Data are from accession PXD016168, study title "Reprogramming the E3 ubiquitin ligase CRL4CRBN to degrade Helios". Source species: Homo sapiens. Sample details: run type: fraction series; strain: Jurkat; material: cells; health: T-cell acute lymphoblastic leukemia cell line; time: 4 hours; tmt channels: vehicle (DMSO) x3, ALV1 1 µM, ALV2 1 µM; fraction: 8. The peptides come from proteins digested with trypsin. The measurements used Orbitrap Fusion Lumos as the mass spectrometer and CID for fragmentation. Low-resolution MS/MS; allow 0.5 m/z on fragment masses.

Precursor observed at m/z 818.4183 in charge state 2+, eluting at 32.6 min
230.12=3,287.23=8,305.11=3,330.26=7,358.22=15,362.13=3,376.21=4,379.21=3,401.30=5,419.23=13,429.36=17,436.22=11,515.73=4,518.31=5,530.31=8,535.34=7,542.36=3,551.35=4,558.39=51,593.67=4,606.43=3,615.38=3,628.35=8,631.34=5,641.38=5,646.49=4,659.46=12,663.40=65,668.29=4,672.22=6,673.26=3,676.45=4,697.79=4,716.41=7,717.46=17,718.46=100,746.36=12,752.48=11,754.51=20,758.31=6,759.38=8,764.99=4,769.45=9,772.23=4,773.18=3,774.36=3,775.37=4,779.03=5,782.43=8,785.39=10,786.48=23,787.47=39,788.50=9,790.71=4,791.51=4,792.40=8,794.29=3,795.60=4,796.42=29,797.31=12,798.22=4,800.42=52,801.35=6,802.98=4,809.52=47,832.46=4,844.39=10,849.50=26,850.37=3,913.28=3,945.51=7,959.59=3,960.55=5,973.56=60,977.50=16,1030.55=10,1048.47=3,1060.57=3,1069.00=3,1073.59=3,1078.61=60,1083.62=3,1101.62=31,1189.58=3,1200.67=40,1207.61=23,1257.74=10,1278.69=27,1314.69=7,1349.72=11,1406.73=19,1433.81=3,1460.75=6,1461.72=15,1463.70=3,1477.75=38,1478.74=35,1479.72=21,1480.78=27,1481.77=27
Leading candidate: [TMT6plex]-GAAETQGEGAVGGFR 99%
PTMs: a TMT 6/10/11-plex tag on the N-terminus; Precursor error: +0.3 ppm; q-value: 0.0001; Protein's organism: Homo sapiens; Order not fixed by the main ion series: none
Labelled peaks: y7 663.40, y11 1078.61, b8 973.56, b4 558.39, prec-H2O++ 809.52, b11 1200.67, b6 787.47, b10 1101.62, y13 1278.69, y9 849.50, y12 1207.61, b3 429.36, y10 977.50, b14 1461.72, b2 358.22, y4-NH3 419.23, b5 659.46, y14 1349.72, y4 436.22, b9 1030.55, b7 844.39, b12 1257.74, b6 13C 788.50, b6-H2O 769.45, a4 530.31, y8 792.40, b1 287.23, y5 535.34, b13 1314.69, a2 330.26, y5-NH3 518.31, a3 401.30, y10-NH3 960.55, b5-H2O 641.38, y7-NH3 646.49, y8-NH3 775.37, y9-NH3 832.46, a10 1073.59, y9 13C 850.37, y11-H2O 1060.57, y10-H2O 959.59, a14 1433.81, y12-H2O 1189.58, y3 379.21, b10-H2O 1083.62, y6 606.43